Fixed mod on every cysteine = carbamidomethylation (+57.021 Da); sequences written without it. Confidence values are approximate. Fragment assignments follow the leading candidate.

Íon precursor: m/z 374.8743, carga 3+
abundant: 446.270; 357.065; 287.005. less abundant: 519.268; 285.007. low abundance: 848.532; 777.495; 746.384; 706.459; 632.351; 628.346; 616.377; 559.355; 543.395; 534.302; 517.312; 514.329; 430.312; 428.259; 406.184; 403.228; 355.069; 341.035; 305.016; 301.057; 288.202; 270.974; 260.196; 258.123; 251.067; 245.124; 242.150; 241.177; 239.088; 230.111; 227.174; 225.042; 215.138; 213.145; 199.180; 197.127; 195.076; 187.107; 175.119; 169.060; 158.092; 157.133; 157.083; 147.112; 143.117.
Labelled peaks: y6 777.495, y1 175.119, y7 848.532, y2 288.202, y5 706.459, y4 543.395, y1-17 158.092, y3 430.312
Rank 1: NCAAYLK(me)LR (weak)

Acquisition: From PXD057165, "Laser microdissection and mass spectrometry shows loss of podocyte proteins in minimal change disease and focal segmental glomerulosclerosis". The biological source of the sample is Homo sapiens. The peptides result from digestion with trypsin. Instrument: Q Exactive.